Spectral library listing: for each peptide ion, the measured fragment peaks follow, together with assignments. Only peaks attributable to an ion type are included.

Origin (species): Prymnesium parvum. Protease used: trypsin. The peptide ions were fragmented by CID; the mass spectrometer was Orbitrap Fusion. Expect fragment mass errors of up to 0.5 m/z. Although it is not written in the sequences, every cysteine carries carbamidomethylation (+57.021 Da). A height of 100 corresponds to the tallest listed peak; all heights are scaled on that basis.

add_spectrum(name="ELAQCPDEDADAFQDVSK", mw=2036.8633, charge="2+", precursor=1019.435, MZ=[424.22, 442.32, 448.47, 576.25, 584.15, 602.36, 723.49, 794.29, 798.83, 863.05, 898.40, 909.35, 910.54, 925.48, 980.42, 1095.62, 1315.63, 1436.59, 1596.52, 1804.64, 1805.79], rel_int=[12, 8, 8, 20, 11, 24, 21, 8, 26, 9, 20, 12, 7, 9, 16, 12, 7, 100, 24, 9, 8], label=["b4-H2O", "b4", "y4", "y5", "b5-H2O", "b5", "y6", "y7", "y14 2+", "y15 2+", "y16 2+", "y8", "y8 M+1", "b8-H2O", "y9", "y10", "b12", "y13", "y14", "b16", "b16 M+1"])
Posterior probability: 99%

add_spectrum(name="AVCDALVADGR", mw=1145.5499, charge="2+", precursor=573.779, MZ=[232.16, 331.15, 347.15, 418.23, 488.67, 517.26, 630.32, 729.38, 976.41], rel_int=[24, 12, 48, 100, 13, 92, 40, 33, 18], label=["y2", "b3", "y3", "y4", "y9 2+", "y5", "y6", "b7", "y9"])
Posterior probability: 99%

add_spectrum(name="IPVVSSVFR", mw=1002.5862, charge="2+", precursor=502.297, MZ=[175.14, 183.19, 211.18, 310.22, 397.18, 409.27, 445.69, 493.31, 508.23, 595.34, 694.44, 793.54, 890.56], rel_int=[4, 11, 22, 9, 5, 12, 100, 30, 9, 37, 35, 41, 14], label=["y1", "a2", "b2", "b3", "y7 2+", "b4", "y8 2+", "precursor-H2O 2+", "y4", "y5", "y6", "y7", "y8"])
Posterior probability: 99%